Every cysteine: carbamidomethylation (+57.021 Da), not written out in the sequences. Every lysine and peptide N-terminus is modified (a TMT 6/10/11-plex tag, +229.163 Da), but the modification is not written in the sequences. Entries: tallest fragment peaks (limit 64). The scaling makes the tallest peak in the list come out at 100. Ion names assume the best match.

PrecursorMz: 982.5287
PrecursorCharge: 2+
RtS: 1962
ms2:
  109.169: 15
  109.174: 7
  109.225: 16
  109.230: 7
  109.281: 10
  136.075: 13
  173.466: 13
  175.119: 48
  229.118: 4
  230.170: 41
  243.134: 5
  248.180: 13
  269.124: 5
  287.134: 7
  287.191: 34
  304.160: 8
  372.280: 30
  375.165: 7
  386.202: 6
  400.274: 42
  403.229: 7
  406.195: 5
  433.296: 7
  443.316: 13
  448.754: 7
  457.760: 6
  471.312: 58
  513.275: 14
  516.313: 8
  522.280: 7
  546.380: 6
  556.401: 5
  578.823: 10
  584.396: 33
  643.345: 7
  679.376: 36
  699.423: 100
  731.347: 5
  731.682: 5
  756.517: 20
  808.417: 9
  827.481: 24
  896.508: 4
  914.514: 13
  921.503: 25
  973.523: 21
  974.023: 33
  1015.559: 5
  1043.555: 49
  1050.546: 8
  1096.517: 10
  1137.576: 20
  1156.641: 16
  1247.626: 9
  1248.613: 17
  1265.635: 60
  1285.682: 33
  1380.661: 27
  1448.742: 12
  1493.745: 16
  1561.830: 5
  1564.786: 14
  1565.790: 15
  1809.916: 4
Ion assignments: imm. Y at 136.08; y1 at 175.12; int. LD at 229.12; intact tag at 230.17; int. EI at 243.13; y2-NH3 at 287.13; b1 at 287.19; y2 at 304.16; a2 at 372.28; y3-NH3 at 386.20; b2 at 400.27; y3 at 403.23; int. IEY at 406.20; a3 at 443.32; b3 at 471.31; y4 at 516.31; a4 at 556.40; b4 at 584.40; y5 at 679.38; b5 at 699.42; y6 at 808.42; b6 at 827.48; b7-H2O at 896.51; b7 at 914.51; y7 at 921.50; prec-H2O 2+ at 973.52; prec-NH3 2+ at 974.02; a8 at 1015.56; b8 at 1043.56; y8 at 1050.55; y9 at 1137.58; b9 at 1156.64; y10-H2O at 1247.63; y10-NH3 at 1248.61; y10 at 1265.64; b10 at 1285.68; y11 at 1380.66; b11 at 1448.74; y12 at 1493.75; b12 at 1561.83; y13 at 1564.79; y13 isotope at 1565.79
Candidate sequences:
* GLALDQSEIEYLVER	near certain
PTMs: only the fixed ones; Theoretical neutral mass: 1963.0465 Da; Precursor error: -1.9 ppm; Intensity explained: 82%; Bond coverage: 14 of 14; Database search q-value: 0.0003; Protein: Phosphoribosylformylglycinamidine synthase (CTHT_0031290, G0S4K1); Order not fixed by the main ion series: none

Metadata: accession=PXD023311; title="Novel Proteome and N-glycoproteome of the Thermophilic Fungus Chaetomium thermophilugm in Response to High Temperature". The sample originates from Thermochaetoides thermophila. Sample details: strain: CGMCC 3.17990; material: mycelium; medium: CCM medium; time: 3 days growth; temperature: 30, 50 and 55 °C mixed in one TMT set; fraction: 8. Digestion enzyme: trypsin. Spectra were acquired by HCD fragmentation; the instrument was Q Exactive Plus.